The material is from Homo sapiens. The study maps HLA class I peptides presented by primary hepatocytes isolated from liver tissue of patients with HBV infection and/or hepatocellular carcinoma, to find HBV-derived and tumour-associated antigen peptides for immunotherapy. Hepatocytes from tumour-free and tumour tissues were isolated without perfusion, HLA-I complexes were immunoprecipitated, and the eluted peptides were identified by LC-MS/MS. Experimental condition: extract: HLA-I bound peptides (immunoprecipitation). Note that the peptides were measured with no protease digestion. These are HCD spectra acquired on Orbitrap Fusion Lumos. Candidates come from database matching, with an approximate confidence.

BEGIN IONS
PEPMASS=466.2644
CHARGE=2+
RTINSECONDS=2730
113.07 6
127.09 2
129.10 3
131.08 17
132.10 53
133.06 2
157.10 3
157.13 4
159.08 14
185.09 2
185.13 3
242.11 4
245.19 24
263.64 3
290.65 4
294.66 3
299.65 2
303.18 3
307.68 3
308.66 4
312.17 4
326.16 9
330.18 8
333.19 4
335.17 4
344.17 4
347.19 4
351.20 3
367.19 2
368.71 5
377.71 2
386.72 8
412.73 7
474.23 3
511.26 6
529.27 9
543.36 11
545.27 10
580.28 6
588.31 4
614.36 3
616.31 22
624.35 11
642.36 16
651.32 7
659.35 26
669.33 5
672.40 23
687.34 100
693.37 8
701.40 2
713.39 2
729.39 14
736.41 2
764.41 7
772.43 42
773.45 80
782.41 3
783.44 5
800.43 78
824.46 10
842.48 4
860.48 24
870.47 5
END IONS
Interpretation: ASTERAALL [near certain, 99%]
Theoretical neutral mass: 930.5134 Da | Precursor mass error: +0.9 ppm | Matched intensity: 74% | Cleavages seen: 8 of 8 | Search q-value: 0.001 | From protein: C-type lectin domain family 4 member G (CLEC4G, Q6UXB4) | Species: Homo sapiens | Stretches of unproven order: none
What each peak is: 131.08 (a2+), 132.10 (y1+), 157.13 (AL-CO internal), 159.08 (b2+), 185.13 (AL internal), 242.11 (b3-H2O+), 245.19 (y2+), 299.65 (b6-H2O++), 308.66 (b6++), 335.17 (b7-H2O++), 344.17 (b7++), 474.23 (STER internal), 543.36 (y5+), 545.27 (b5+), 588.31 (a6+), 616.31 (b6+), 659.35 (a7+), 669.33 (b7-H2O+), 672.40 (y6+), 687.34 (b7+), 772.43 (a8+), 773.45 (y7+), 782.41 (b8-H2O+), 800.43 (b8+), 842.48 (y8-H2O+), 860.48 (y8+)